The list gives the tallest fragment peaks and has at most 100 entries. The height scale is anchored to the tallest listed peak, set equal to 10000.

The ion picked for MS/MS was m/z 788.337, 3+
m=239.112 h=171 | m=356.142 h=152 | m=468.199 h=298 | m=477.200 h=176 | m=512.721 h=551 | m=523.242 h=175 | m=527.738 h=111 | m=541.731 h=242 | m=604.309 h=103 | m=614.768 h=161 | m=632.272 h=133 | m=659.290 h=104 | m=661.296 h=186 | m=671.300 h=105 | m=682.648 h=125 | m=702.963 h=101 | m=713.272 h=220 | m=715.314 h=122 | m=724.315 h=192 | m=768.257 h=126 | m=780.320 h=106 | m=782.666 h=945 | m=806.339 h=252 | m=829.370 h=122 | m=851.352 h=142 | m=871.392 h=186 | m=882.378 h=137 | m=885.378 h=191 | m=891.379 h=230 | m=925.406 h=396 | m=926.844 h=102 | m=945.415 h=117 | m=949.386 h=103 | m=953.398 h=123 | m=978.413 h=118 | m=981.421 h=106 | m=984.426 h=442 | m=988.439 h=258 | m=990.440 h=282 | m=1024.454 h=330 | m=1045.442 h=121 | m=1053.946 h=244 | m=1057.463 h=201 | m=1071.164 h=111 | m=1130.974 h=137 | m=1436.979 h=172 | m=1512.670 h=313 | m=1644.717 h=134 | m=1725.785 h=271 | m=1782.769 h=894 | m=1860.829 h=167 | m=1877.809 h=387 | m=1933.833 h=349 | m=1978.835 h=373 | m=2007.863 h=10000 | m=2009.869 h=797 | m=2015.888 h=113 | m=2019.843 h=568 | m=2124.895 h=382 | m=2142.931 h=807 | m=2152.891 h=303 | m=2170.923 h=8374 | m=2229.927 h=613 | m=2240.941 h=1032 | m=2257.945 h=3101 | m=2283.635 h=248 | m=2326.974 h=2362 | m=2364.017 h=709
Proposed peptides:
1. THPGGPGSDFAGFFHPDGPEYSS [90%]
Theoretical neutral mass: 2361.9927 Da | Backbone bonds with an ion: 10 of 22 | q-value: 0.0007 | Measured neutral mass: 2361.989 Da | Order not shown by the fragments: T1-H2, P3-D9, G12-F13, F14-H15, P16-G18, P19-E20
Assignments: 239.11 = b2, 356.14 = y3, 468.20 = b10-H2O^2, 477.20 = b10^2, 512.72 = b11^2, 614.77 = b13^2, 782.67 = precursor-NH3^3, 806.34 = b9, 851.35 = y8, 882.38 = b18-H2O^2, 891.38 = b18^2, 925.41 = a10, 953.40 = b10, 1024.45 = b11, 1053.95 = y21-H2O^2, 1512.67 = b15, 1860.83 = b19-H2O, 2007.86 = b20, 2009.87 = y20-H2O, 2124.90 = y21, 2142.93 = a21, 2152.89 = b21-H2O, 2170.92 = b21, 2257.95 = b22

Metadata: In terms of species, the sample is from Sus scrofa domesticus. Experimental condition: material: wound fluid from dressing; time: 24 hours post infection (day 1); extract: endogenous peptides (30 kDa filtrate). Proteolytic enzyme: trypsin. Mass spectrometer: timsTOF HT.